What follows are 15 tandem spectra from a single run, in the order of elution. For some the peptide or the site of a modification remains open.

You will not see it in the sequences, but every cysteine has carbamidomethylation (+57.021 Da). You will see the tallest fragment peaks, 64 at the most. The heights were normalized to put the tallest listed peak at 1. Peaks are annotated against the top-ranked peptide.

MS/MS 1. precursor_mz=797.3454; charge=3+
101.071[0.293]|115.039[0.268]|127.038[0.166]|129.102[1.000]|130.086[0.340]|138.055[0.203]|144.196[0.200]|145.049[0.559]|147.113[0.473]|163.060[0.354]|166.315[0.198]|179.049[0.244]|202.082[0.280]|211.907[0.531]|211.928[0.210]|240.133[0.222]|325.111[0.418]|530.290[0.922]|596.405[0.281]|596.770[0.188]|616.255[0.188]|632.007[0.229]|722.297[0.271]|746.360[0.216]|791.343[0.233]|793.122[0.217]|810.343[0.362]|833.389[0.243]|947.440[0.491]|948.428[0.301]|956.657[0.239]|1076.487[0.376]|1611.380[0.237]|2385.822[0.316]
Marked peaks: 147.11 (y1+ +K), 530.29 (y5+), 746.36 (y7+ +SE), 833.39 (y8+ +S), 947.44 (y9+ +N), 1076.49 (y10+ +E), 616.26 (b6+), 810.34 (b8+ +GH), 722.30 (b13++), 129.10 (y1-H2O+), 130.09 (y1-NH3+), 791.34 (parent-H2O+++), 101.07 (imm Q)
Best hit: ESGDRAGHSCEKENSSEGPTQK
ID confidence: fairly high, 90%
Formula: C92H148N32O41S | Calculated monoisotopic mass: 2389.0200 Da | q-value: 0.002

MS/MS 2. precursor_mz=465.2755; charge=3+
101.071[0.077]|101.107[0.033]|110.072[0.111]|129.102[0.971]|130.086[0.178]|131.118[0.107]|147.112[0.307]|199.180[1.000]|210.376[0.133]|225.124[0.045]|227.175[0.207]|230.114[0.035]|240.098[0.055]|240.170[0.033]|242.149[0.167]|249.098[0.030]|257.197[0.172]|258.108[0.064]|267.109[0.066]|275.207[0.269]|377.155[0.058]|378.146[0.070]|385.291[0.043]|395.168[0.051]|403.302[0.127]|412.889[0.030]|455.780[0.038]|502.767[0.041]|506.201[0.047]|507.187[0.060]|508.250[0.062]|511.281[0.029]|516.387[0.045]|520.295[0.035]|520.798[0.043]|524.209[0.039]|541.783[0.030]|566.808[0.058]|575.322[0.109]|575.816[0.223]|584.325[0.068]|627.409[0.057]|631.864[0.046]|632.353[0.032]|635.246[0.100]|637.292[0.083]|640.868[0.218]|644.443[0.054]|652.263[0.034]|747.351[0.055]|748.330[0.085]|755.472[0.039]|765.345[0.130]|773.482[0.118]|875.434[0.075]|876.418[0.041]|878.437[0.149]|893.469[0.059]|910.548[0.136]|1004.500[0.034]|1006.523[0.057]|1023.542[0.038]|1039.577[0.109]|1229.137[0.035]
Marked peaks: 147.11 (y1+ +K), 275.21 (y2+ +K), 403.30 (y3+ +K), 516.39 (y4+ +I), 644.44 (y5+ +Q), 773.48 (y6+ +E), 910.55 (y7+ +H), 455.78 (y7++), 1039.58 (y8+ +E), 520.30 (y8++), 584.33 (y9++ +Q), 640.87 (y10++ +L), 227.18 (b2+ +IL), 878.44 (b7+), 129.10 (y1-H2O+), 130.09 (y1-NH3+), 257.20 (y2-H2O+), 385.29 (y3-H2O+), 627.41 (y5-NH3+), 755.47 (y6-H2O+), 575.32 (y9-H2O++), 575.82 (y9-NH3++), 631.86 (y10-H2O++), 632.35 (y10-NH3++), 199.18 (a2+), 230.11 (internal QE-CO), 240.10 (internal QE-H2O), 242.15 (internal LQ), 249.10 (internal EH-H2O), 258.11 (internal QE), 267.11 (internal EH), 377.16 (internal QEH-H2O), 395.17 (internal QEH), 508.25 (internal LQEH), 524.21 (internal QEHE), 101.07 (imm Q), 101.11 (imm K), 110.07 (imm H), 520.80 (y8++ M+1)
Best hit: ILQEHEQIKKK
ID confidence: high, 99%
Formula: C62H108N18O18 | Calculated monoisotopic mass: 1392.8089 Da | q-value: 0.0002

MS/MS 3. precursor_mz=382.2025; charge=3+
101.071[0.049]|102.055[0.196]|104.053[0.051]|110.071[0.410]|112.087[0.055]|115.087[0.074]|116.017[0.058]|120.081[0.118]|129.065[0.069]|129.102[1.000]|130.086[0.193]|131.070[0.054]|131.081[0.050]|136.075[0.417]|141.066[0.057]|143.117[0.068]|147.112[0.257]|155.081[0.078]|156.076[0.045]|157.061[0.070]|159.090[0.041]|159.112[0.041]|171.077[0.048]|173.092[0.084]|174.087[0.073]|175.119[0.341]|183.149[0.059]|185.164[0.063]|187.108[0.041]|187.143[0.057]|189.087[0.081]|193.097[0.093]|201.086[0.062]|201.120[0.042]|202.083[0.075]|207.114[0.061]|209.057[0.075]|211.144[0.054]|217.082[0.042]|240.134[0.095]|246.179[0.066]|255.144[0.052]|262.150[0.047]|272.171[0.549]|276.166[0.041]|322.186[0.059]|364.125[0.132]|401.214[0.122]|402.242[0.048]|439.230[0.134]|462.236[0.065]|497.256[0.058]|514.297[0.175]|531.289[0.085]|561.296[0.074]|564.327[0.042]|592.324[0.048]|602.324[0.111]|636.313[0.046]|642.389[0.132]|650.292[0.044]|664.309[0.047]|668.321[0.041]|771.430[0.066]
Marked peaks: 175.12 (y1+ +R), 272.17 (y2+ +P), 401.21 (y3+ +E), 514.30 (y4+ +I), 642.39 (y5+ +K), 771.43 (y6+ +E), 202.08 (b2+ +NS), 255.14 (y2-NH3+), 174.09 (a2+), 102.06 (imm E), 112.09 (imm R-NH3)
Best hit: NSATEKIEPR
ID confidence: high, 99%
Formula: C47H81N15O18 | Calculated monoisotopic mass: 1143.5884 Da | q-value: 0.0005

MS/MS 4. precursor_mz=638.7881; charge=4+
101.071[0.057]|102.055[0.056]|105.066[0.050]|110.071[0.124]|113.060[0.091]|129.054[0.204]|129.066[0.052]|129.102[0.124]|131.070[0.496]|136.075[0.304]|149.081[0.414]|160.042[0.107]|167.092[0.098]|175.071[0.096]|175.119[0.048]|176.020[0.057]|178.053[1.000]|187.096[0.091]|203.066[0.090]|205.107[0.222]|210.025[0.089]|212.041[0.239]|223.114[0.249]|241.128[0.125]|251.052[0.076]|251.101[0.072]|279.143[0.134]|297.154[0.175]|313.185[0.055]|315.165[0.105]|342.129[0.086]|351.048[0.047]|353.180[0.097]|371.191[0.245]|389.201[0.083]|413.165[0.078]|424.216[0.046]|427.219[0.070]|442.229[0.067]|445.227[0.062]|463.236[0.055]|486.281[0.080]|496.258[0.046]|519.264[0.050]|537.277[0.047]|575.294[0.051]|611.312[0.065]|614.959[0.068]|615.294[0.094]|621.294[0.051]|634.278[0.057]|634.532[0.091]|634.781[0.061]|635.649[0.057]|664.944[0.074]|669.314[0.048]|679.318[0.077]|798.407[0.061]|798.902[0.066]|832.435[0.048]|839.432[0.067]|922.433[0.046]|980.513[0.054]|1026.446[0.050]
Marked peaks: 175.12 (y1+ +R), 679.32 (y6+), 342.13 (b3-NH3+), 413.17 (b4-NH3+), 101.07 (a1+), 634.28 (parent-H2O++++), 634.53 (parent-NH3++++), 102.06 (imm E), 110.07 (imm H), 634.78 (parent-NH3++++ M+1)
Best hit: QTEALQNQAQHQEDDHSQMGTR
ID confidence: low, 60%
Not ruled out: other (low, 40%)

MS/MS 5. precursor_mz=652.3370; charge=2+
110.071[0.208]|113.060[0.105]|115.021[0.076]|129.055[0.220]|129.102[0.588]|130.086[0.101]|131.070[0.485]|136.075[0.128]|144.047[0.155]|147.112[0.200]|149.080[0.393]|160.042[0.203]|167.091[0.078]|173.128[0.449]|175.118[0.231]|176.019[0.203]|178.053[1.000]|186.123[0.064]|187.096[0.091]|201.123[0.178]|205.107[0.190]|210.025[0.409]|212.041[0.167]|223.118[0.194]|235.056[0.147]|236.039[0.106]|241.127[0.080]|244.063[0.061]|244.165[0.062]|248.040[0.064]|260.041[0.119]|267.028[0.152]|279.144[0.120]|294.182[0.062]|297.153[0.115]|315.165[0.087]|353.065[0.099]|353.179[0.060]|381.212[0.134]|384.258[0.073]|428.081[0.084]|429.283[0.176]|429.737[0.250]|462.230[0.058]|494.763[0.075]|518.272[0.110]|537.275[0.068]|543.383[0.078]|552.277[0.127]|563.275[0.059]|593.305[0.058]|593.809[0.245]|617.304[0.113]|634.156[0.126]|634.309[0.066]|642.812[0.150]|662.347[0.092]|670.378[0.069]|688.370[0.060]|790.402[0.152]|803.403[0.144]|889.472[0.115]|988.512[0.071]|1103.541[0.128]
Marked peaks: 147.11 (y1+ +K), 294.18 (y2+ +F), 381.21 (y3+ +S), 518.27 (y4+ +H), 688.37 (y6+ +AV), 803.40 (y7+ +D), 988.51 (y9+ +GK), 494.76 (y9++), 1103.54 (y10+ +D), 552.28 (y10++), 201.12 (b2+ +SL), 462.23 (b9++), 129.10 (y1-H2O+), 130.09 (y1-NH3+), 173.13 (a2+), 315.17 (internal KDA), 110.07 (imm H)
Best hit: SLDGKDAVHSFK
ID confidence: high, 99%
Formula: C57H90N16O19 | Calculated monoisotopic mass: 1302.6568 Da | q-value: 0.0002

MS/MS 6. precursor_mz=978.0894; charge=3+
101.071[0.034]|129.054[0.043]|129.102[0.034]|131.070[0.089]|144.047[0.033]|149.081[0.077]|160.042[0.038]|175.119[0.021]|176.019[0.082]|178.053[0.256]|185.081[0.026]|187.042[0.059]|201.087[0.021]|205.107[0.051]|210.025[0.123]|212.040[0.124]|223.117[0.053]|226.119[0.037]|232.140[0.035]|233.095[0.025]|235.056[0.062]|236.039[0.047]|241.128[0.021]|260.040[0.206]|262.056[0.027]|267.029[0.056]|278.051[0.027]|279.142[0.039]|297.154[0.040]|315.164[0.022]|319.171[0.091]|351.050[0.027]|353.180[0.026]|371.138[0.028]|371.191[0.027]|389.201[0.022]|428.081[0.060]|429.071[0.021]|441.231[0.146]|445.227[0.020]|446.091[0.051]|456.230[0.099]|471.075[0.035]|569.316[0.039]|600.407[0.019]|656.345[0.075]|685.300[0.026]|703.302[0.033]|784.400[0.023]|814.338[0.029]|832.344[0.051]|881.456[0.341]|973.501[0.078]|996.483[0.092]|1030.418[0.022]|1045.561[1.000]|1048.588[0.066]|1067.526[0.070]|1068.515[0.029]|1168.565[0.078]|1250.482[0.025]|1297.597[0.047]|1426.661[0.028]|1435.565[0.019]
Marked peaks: 175.12 (y1+ +R), 232.14 (y2+ +G), 319.17 (y3+ +S), 456.23 (y4+ +H), 569.32 (y5+ +L), 656.35 (y6+ +S), 784.40 (y7+ +Q), 881.46 (y8+ +P), 441.23 (y8++), 996.48 (y9+ +D), 1067.53 (y10+ +A), 1168.57 (y11+ +T), 1297.60 (y12+ +E), 1426.66 (y13+ +E), 703.30 (b6+), 832.34 (b7+ +E), 1250.48 (b11+), 1435.57 (b13+ +GQ), 371.14 (b3-H2O+), 685.30 (b6-H2O+), 814.34 (b7-H2O+), 1030.42 (b9-H2O+), 233.10 (a2+), 315.16 (internal DKA), 101.07 (imm Q)
Best hit: EMQDKAESESDGQAEETADPQSLHSGR
ID confidence: high, 99%
Formula: C115H182N36O52S | Calculated monoisotopic mass: 2931.2425 Da | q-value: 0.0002

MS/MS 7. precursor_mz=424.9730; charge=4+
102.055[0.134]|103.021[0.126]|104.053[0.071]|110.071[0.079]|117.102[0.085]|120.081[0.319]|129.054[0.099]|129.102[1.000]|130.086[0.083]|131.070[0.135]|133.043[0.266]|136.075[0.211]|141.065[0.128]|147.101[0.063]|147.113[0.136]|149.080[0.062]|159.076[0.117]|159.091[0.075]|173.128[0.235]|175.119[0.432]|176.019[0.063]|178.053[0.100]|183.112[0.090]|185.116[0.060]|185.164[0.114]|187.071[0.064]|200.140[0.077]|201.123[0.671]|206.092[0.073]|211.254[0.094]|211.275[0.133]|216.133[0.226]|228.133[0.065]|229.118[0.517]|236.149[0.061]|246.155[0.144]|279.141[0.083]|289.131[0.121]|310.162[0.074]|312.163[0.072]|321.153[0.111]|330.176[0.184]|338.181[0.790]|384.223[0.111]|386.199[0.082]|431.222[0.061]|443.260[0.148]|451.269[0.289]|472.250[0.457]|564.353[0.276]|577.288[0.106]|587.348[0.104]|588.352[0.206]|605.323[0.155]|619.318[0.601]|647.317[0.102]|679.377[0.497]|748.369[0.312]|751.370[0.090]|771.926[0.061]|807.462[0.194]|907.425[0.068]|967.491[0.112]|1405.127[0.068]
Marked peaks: 175.12 (y1+ +R), 338.18 (y2+ +Y), 451.27 (y3+ +I), 564.35 (y4+ +L), 679.38 (y5+ +D), 807.46 (y6+ +K), 967.49 (y7+ +C), 577.29 (y9++ +GE), 216.13 (b2+ +SK), 330.18 (b3+ +N), 443.26 (b4+ +L), 321.15 (y2-NH3+), 312.16 (b3-H2O+), 386.20 (internal NLTG), 102.06 (imm E), 133.04 (imm C(cam)), 136.08 (imm Y)
Best hit: SKNLTGECKDLIYR
ID confidence: high, 99%
Formula: C72H121N21O24S | Calculated monoisotopic mass: 1695.8614 Da | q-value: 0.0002

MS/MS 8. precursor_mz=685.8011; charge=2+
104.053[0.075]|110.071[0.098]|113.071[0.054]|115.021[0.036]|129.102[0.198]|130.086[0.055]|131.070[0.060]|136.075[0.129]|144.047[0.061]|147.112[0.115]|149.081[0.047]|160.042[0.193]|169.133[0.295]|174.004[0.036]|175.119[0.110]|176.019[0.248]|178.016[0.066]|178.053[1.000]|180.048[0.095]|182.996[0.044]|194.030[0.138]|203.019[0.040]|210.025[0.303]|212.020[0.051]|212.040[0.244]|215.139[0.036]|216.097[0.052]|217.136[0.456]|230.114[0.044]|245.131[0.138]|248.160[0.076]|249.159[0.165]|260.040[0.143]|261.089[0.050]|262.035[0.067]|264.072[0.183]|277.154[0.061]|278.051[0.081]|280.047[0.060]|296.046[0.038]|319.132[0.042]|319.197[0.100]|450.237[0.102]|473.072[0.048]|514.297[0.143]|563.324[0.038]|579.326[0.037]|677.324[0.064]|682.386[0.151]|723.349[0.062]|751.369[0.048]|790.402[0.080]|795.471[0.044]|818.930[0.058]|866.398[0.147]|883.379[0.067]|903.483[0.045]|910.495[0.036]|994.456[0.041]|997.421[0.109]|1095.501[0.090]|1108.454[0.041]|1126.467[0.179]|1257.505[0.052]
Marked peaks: 147.11 (y1+ +K), 248.16 (y2+ +T), 319.20 (y3+ +A), 450.24 (y4+ +M), 563.32 (y5+ +L), 723.35 (y6+ +C), 883.38 (y7+ +C), 997.42 (y8+ +N), 1126.47 (y9+ +E), 1257.51 (y10+ +M), 245.13 (b2+ +IM), 129.10 (y1-H2O+), 130.09 (y1-NH3+), 1108.45 (y9-H2O+), 217.14 (a2+), 104.05 (imm M)
Best hit: IMENCCLMATK
ID confidence: high, 99%
Formula: C54H95N15O18S4 | Calculated monoisotopic mass: 1369.5862 Da | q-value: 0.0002

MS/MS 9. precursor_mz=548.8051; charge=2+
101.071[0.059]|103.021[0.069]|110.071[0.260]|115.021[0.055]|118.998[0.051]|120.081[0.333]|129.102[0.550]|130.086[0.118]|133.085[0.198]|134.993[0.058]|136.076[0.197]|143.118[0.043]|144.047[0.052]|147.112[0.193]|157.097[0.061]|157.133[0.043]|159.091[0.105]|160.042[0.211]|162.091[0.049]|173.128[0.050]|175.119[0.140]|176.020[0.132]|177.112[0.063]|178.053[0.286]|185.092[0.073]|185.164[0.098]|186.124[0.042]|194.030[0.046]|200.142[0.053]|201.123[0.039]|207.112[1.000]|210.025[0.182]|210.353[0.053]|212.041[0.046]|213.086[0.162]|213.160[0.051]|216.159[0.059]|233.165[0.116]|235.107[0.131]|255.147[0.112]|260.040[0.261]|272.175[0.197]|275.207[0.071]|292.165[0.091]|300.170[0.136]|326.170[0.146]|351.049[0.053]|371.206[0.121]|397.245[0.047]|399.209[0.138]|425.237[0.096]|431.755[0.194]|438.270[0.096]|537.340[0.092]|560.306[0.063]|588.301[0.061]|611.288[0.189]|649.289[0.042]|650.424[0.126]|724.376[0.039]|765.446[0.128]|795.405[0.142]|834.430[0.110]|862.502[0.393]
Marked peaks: 147.11 (y1+ +K), 275.21 (y2+ +K), 438.27 (y3+ +Y), 537.34 (y4+ +V), 650.42 (y5+ +I), 765.45 (y6+ +D), 862.50 (y7+ +P), 431.76 (y7++), 235.11 (b2+ +SF), 129.10 (y1-H2O+), 130.09 (y1-NH3+), 207.11 (a2+), 326.17 (internal PDI), 425.24 (internal PDIV), 588.30 (internal PDIVY), 120.08 (imm F), 136.08 (imm Y)
Best hit: SFPDIVYKK
ID confidence: high, 99%
Formula: C53H81N11O14 | Calculated monoisotopic mass: 1095.5964 Da | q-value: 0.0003

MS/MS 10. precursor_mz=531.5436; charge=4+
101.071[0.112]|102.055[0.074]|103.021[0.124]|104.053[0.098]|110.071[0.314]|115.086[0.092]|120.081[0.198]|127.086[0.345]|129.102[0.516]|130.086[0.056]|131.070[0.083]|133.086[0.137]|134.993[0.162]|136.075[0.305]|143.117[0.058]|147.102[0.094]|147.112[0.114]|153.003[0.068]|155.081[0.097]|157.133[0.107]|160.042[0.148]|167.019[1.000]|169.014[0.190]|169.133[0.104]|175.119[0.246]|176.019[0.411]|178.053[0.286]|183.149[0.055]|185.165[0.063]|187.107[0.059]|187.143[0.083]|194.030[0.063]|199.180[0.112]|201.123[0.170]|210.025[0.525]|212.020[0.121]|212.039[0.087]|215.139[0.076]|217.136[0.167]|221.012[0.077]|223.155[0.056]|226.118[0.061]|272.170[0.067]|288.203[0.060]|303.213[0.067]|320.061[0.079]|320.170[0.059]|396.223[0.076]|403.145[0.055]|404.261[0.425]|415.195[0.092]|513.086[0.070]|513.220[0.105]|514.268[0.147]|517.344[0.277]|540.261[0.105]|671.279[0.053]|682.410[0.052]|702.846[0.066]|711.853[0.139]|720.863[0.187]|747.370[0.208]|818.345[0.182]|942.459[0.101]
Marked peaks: 175.12 (y1+ +R), 303.21 (y2+ +K), 404.26 (y3+ +T), 517.34 (y4+ +I), 942.46 (b9+), 540.26 (b10++ +H), 711.85 (b13++ +ITE), 747.37 (b14++ +A), 702.85 (b13-H2O++), 115.09 (a2+), 101.07 (imm Q), 102.06 (imm E), 110.07 (imm H)
Best hit: AAQRTEEGVHITEALITKR
ID confidence: fairly high, 90%
Formula: C90H155N29O30 | Calculated monoisotopic mass: 2122.1495 Da | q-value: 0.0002

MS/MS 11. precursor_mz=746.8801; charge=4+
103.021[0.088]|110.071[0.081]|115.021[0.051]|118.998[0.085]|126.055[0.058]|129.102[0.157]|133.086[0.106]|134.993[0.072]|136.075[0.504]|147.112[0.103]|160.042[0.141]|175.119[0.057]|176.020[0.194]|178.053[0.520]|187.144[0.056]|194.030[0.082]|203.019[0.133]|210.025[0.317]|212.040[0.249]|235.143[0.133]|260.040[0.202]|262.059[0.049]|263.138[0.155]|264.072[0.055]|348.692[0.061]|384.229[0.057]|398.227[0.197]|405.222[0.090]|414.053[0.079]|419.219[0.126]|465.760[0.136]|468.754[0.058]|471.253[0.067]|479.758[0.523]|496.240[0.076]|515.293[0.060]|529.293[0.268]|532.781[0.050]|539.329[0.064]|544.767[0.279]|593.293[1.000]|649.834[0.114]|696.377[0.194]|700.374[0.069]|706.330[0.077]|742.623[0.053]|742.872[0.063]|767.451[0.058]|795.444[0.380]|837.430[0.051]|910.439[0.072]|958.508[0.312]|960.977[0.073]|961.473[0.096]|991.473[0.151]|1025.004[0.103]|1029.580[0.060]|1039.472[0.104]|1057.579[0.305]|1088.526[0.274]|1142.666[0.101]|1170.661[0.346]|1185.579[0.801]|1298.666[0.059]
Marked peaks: 175.12 (y1+ +R), 960.98 (y16++), 1025.00 (y17++ +Q), 700.37 (b6+), 837.43 (b7+ +H), 419.22 (b7++), 468.75 (b8++ +V), 532.78 (b9++ +Q), 742.62 (parent-NH3++++), 110.07 (imm H), 742.87 (parent-NH3++++ M+1), 961.47 (y16++ M+1)
Best hit: TTRVNQHVQTLQSECSVLSENLERR
ID confidence: fairly high, 90%
Formula: C121H206N42O44S | Calculated monoisotopic mass: 2983.4894 Da | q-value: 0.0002

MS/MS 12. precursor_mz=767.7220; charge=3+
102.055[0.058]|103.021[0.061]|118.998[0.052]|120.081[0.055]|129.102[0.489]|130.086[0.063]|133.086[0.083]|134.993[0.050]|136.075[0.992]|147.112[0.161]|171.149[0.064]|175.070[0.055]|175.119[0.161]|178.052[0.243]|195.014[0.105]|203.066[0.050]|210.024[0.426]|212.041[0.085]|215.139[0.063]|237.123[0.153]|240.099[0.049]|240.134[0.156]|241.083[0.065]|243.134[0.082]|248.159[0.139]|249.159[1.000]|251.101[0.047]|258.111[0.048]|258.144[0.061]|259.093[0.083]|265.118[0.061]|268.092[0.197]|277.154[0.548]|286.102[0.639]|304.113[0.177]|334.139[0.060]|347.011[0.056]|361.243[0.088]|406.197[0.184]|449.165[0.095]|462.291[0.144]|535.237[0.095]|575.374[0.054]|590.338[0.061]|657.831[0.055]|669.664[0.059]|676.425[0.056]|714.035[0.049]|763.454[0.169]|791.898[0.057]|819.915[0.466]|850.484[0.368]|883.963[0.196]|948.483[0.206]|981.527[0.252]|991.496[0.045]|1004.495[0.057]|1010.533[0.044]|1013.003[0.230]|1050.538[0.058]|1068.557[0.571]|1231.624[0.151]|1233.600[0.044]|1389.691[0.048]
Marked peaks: 175.12 (y1+ +R), 819.92 (y13++), 883.96 (y14++ +K), 948.48 (y15++ +E), 1013.00 (y16++ +E), 277.15 (b2+ +YL), 406.20 (b3+ +E), 535.24 (b4+ +E), 590.34 (y4-NH3+), 1004.50 (y16-NH3++), 249.16 (a2+), 102.06 (imm E), 136.08 (imm Y)
Best hit: YLEEKGTTEEICQIYLRR
ID confidence: fairly high, 90%
Formula: C100H161N27O33S | Calculated monoisotopic mass: 2300.1471 Da | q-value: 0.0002
Likely interfering peptide: DSTYSMSSTLTLTK, charge 2, m/z 767.87; its peaks: 147.11 (y1+), 203.07 (b2+), 248.16 (y2+), 304.11 (b3+), 361.24 (y3+), 462.29 (y4+), 575.37 (y5+), 676.43 (y6+), 763.45 (y7+), 850.48 (y8+), 981.53 (y9+), 1068.56 (y10+), 1231.62 (y11+)

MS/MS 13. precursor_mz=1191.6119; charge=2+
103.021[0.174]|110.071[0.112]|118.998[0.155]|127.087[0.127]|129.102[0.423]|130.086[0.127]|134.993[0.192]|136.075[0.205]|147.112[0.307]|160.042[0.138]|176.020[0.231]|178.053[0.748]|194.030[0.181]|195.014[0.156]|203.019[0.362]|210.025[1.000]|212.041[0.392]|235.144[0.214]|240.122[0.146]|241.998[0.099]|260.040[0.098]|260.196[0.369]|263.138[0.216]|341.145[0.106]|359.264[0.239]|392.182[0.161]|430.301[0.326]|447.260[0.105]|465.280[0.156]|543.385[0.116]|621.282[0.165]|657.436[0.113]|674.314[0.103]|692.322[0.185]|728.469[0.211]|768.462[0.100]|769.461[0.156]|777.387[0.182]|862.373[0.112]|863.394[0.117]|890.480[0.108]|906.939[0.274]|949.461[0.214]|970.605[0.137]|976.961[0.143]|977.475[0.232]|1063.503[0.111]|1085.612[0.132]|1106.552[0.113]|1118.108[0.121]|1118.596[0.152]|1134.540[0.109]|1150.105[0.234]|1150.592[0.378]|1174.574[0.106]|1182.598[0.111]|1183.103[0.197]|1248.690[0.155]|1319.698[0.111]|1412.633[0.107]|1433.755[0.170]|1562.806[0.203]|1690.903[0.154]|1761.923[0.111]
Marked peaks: 147.11 (y1+ +K), 260.20 (y2+ +L), 359.26 (y3+ +V), 430.30 (y4+ +A), 543.39 (y5+ +L), 657.44 (y6+ +N), 728.47 (y7+ +A), 970.61 (y9+ +LE), 1085.61 (y10+ +D), 1248.69 (y11+ +Y), 1319.70 (y12+ +A), 1433.76 (y13+ +N), 1562.81 (y14+ +E), 1690.90 (y15+ +K), 1761.92 (y16+ +A), 263.14 (b2+ +YV), 392.18 (b3+ +E), 621.28 (b5+ +TQ), 692.32 (b6+ +A), 949.46 (b8+ +KE), 1063.50 (b9+ +N), 1134.54 (b10+ +A), 1412.63 (b12+ +YD), 863.39 (b15++ +LEA), 976.96 (b17++ +NL), 129.10 (y1-H2O+), 130.09 (y1-NH3+), 674.31 (b6-H2O+), 235.14 (a2+), 1106.55 (a10+), 1182.60 (parent-H2O++), 1183.10 (parent-NH3++), 136.08 (imm Y)
Best hit: YVETQAKENAYDLEANLAVLK
ID confidence: high, 99%
Formula: C106H168N26O36 | Calculated monoisotopic mass: 2381.2115 Da | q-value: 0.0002

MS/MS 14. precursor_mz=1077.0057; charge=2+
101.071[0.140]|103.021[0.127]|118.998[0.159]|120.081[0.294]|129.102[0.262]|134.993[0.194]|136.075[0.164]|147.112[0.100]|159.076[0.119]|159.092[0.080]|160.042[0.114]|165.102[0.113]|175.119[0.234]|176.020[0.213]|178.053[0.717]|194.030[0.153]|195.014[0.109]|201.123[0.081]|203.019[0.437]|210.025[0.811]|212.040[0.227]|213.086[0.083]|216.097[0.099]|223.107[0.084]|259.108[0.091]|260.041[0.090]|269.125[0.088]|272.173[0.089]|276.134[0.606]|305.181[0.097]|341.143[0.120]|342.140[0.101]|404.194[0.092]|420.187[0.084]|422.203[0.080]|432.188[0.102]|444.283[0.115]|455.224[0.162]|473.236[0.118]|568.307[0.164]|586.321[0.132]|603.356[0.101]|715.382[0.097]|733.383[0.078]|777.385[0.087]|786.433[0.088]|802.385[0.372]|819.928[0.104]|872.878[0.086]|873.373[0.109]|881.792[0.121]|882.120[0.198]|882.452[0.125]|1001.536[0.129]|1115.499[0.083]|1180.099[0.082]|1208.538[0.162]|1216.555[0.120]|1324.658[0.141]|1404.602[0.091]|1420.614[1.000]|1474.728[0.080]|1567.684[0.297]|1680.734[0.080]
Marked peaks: 175.12 (y1+ +R), 802.39 (y7+), 1208.54 (y11+), 1420.61 (y13+ +PD), 1567.68 (y14+ +F), 473.24 (b5+), 586.32 (b6+ +L), 733.38 (b7+ +F), 342.14 (b4-H2O+), 455.22 (b5-H2O+), 568.31 (b6-H2O+), 715.38 (b7-H2O+), 101.07 (imm Q), 120.08 (imm F)
Best hit: GSQSLLFPDTSSMPGLACER
ID confidence: fairly high, 90%
Formula: C90H145N25O32S2 | Calculated monoisotopic mass: 2151.9929 Da | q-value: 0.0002

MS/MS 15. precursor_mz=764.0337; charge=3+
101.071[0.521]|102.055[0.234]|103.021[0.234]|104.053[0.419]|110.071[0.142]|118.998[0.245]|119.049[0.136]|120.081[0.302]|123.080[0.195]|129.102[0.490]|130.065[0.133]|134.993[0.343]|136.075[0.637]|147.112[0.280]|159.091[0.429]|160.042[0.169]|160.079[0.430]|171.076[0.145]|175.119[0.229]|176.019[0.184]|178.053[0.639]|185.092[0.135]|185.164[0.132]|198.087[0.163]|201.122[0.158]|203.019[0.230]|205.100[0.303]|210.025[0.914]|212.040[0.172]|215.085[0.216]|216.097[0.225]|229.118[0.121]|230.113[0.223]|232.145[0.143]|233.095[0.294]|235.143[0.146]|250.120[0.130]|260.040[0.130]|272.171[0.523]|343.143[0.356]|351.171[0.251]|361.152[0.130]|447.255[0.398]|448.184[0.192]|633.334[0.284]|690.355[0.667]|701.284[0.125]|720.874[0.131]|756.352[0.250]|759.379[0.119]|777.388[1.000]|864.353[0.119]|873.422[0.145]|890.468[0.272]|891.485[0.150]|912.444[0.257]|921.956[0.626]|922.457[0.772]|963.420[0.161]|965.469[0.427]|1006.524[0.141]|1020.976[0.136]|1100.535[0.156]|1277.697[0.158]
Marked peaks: 147.11 (y1+ +K), 720.87 (y13++), 873.42 (y16++ +SSM), 921.96 (y17++ +P), 965.47 (y18++ +S), 233.10 (b2+ +MT), 361.15 (b3+ +Q), 448.18 (b4+ +S), 129.10 (y1-H2O+), 777.39 (y14-H2O++), 1020.98 (y19-NH3++), 215.09 (b2-H2O+), 343.14 (b3-H2O+), 701.28 (b7-H2O+), 205.10 (a2+), 101.07 (imm Q), 102.06 (imm E), 104.05 (imm M), 136.08 (imm Y), 922.46 (y17++ M+1)
Best hit: MTQSPSSMYVSLGEAVTITCK
ID confidence: fairly high, 90%
Formula: C96H160N24O34S3 | Calculated monoisotopic mass: 2289.0691 Da | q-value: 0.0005

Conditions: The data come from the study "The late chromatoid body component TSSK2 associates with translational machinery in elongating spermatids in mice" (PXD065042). In terms of species, the sample is from Mus musculus. The sample was digested using trypsin. Instrument: Q Exactive HF (fragmentation by HCD).